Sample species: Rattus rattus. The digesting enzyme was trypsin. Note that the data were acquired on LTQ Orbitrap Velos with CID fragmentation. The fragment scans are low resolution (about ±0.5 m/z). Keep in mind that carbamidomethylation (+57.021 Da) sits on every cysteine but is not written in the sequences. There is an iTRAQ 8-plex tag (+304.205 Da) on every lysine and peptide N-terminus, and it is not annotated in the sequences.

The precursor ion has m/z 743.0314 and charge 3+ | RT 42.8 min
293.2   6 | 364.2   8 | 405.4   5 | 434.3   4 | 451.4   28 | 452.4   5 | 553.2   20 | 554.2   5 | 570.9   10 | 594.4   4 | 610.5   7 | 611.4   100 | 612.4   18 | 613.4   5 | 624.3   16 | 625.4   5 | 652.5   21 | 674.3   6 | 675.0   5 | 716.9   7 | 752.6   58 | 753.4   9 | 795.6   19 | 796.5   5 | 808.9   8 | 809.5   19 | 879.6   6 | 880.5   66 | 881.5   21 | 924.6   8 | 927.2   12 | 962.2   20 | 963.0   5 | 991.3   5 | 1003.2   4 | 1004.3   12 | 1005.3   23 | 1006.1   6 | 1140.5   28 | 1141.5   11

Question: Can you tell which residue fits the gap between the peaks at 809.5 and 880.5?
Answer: gap=71.0; residue=alanine (A); residue mass=71.0

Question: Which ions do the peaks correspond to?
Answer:
451.4  y1 +K
611.4  y2 +C
795.6  y4 +AL
924.6  y5 +E
674.3  y8²⁺ +PYY
434.3  b1 +E
809.5  b4 +NNM(ox)
880.5  b5 +A
1140.5  b7 +PY
570.9  b7²⁺
652.5  b8²⁺ +Y
716.9  b9²⁺ +E
752.6  b10²⁺ +A
808.9  b11²⁺ +L
594.4  y2-NH3
452.4  y1 13C
612.4  y2 13C
796.5  y4 13C
881.5  b5 13C
1141.5  b7 13C

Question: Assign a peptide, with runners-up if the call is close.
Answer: {"ENNM(ox)APYYEALCK": 0.90}